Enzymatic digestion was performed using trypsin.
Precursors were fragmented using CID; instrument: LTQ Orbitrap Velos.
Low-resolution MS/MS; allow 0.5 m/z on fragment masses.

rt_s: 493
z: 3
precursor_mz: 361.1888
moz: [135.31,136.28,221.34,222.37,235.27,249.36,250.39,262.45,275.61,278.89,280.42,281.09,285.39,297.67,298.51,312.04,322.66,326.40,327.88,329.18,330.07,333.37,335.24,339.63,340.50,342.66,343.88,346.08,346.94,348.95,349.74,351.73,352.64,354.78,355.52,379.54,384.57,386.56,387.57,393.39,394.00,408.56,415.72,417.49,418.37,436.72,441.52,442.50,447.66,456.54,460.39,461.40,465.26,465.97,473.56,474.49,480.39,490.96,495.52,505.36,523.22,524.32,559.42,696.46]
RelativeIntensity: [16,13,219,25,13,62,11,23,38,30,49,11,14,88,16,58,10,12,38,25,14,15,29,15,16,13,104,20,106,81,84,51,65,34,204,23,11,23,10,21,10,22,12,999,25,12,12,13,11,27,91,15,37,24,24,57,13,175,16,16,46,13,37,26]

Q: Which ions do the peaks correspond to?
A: 417.49 (y7++); 221.34 (a2); 355.52 (parent-H2O+++); 490.96 (y8++); 460.39 (y4); 348.95 (y6++); 249.36 (b2); 523.22 (b4); 559.42 (y5); 696.46 (y6); 393.39 (b6++); 461.40 (y4 iso1); 524.32 (b4 iso1)

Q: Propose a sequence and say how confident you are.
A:
1) TFHHVYSGK(+6.02) 0.99

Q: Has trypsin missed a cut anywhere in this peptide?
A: None were missed.

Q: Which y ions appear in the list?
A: y4, y5, y6, y7 and y8.

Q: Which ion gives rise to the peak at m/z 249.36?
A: m/z 249.36, ion b2, the first 2 residues (TF), charge 1+.